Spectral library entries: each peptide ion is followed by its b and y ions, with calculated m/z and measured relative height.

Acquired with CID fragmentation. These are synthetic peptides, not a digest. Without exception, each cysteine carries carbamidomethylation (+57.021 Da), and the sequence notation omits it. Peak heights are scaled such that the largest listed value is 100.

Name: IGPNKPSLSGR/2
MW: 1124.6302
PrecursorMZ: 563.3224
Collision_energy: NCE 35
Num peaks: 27
171.113 1 b2
175.119 1 y1
232.140 1 y2
260.148 1 y5(2+)
268.166 1 b3
304.182 1 b6(2+)
319.172 2 y3
372.722 2 y7(2+)
382.208 4 b4
404.240 1 b8(2+)
429.743 3 y8(2+)
432.257 2 y4
476.267 2 b10(2+)
478.270 63 y9(2+)
506.780 64 y10(2+)
510.303 7 b5
519.289 4 y5
607.356 1 b6
616.341 100 y6
694.388 1 b7
744.436 10 y7
807.472 2 b8
858.479 3 y8
894.504 1 b9
951.526 2 b10
955.532 5 y9
1012.553 1 y10

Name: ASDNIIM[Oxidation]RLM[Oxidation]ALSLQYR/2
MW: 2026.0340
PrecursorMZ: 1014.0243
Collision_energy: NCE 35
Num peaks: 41
338.182 1 y2
388.146 1 b4
459.229 1 b8(2+)
466.241 2 y3
499.260 1 y8(2+)
501.230 1 b5
579.325 2 y4
589.289 1 b10(2+)
614.314 1 b6
624.807 1 b11(2+)
633.853 2 y10(2+)
666.357 4 y5
681.349 1 b12(2+)
707.371 1 y11(2+)
724.865 1 b13(2+)
761.350 1 b7
779.441 3 y6
781.407 1 b14(2+)
820.455 1 y13(2+)
845.437 100 b15(2+)
850.478 5 y7
877.476 86 y14(2+)
917.451 4 b8
926.968 3 b16(2+)
978.506 11 y16(2+)
997.514 13 y8
1030.535 2 b9
1110.598 3 y9
1177.570 2 b10
1248.608 1 b11
1266.699 1 y10
1361.692 3 b12
1413.734 1 y11
1448.724 1 b13
1526.818 1 y12
1561.808 2 b14
1639.902 1 y13
1689.866 1 b15
1753.945 1 y14
1852.930 3 b16
1956.004 1 y16

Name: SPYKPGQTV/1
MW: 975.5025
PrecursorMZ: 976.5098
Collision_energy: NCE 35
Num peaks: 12
347.193 1 y3
348.155 13 b3
404.214 1 y4
476.250 27 b4
501.267 100 y5
573.303 3 b5
629.362 87 y6
630.325 5 b6
758.383 30 b7
792.425 32 y7
859.431 26 b8
889.478 4 y8

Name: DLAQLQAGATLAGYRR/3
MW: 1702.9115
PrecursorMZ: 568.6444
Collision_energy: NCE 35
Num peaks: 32
166.114 1 y2(2+)
175.119 1 y1
229.118 11 b2
276.156 1 y4(2+)
300.155 5 b3
311.675 1 y5(2+)
331.220 1 y2
368.217 1 y6(2+)
418.741 1 y7(2+)
428.214 3 b4
454.259 1 y8(2+)
482.770 6 y9(2+)
494.283 1 y3
518.288 8 y10(2+)
541.298 6 b5
582.318 28 y11(2+)
638.860 41 y12(2+)
669.357 1 b6
702.889 38 y13(2+)
735.426 1 y6
738.408 100 y14(2+)
740.394 3 b7
765.407 1 b15(2+)
794.950 1 y15(2+)
797.415 1 b8
836.474 1 y7
868.452 1 b9
907.511 1 y8
969.500 1 b10
1153.621 1 b12
1163.628 1 y11
1373.706 1 b14

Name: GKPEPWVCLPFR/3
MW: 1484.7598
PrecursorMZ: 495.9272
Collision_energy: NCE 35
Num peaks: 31
142.092 1 b3(2+)
175.119 1 y1
186.124 17 b2
210.124 10 y3(2+)
255.140 1 b5(2+)
266.666 7 y4(2+)
283.176 1 b3
322.187 3 y2
346.681 50 y5(2+)
348.179 10 b6(2+)
396.215 28 y6(2+)
397.713 51 b7(2+)
412.219 9 b4
419.240 100 y3
477.729 28 b8(2+)
509.272 1 b5
532.324 40 y4
534.271 73 b9(2+)
537.781 16 y8(2+)
582.797 1 b10(2+)
602.303 1 y9(2+)
650.829 42 y10(2+)
656.331 3 b11(2+)
692.355 76 y5
695.351 20 b6
791.423 8 y6
794.420 20 b7
954.450 3 b8
977.503 1 y7
1067.534 3 b9
1074.555 1 y8